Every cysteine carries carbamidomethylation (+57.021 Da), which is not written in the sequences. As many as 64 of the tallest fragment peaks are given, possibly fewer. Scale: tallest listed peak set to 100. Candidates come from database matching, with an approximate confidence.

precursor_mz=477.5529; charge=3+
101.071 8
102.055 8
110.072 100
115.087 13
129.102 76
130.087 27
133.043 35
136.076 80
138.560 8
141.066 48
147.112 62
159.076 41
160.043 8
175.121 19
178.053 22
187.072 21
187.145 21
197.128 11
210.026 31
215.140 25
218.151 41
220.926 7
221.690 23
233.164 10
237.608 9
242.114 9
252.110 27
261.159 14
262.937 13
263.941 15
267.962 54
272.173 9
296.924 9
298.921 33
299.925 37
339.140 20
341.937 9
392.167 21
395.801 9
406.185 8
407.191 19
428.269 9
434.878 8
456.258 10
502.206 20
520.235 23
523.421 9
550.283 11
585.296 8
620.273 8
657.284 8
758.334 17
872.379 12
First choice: ADGTTLNTHQGCR (confidence 99%)
Molecular formula: C55H91N21O22S | Backbone bonds with an ion: 7 of 12
Peak assignments:
101.071 8 Imm-Q
102.055 8 unknown
110.072 100 Imm-H
115.087 13 unknown
129.102 76 unknown
130.087 27 unknown
133.043 35 Imm-C(cam)
136.076 80 unknown
138.560 8 unknown
141.066 48 unknown
147.112 62 unknown
159.076 41 a2
160.043 8 unknown
175.121 19 y1
178.053 22 unknown
187.072 21 b2
187.145 21 unknown
197.128 11 unknown
210.026 31 unknown
215.140 25 unknown
218.151 41 unknown
220.926 7 unknown
221.690 23 unknown
233.164 10 unknown
237.608 9 unknown
242.114 9 unknown
252.110 27 y4-NH3 2+
261.159 14 unknown
262.937 13 unknown
263.941 15 unknown
267.962 54 unknown
272.173 9 unknown
296.924 9 unknown
298.921 33 unknown
299.925 37 unknown
339.140 20 unknown
341.937 9 unknown
392.167 21 y3
395.801 9 unknown
406.185 8 unknown
407.191 19 unknown
428.269 9 unknown
434.878 8 unknown
456.258 10 unknown
502.206 20 unknown
520.235 23 y4
523.421 9 unknown
550.283 11 unknown
585.296 8 unknown
620.273 8 unknown
657.284 8 y5
758.334 17 y6
872.379 12 y7

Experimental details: Digestion enzyme: trypsin. Analysis was carried out on Orbitrap Fusion. These are deconvoluted peaks, so an ion of higher charge, the precursor included, can appear at its 1+ m/z.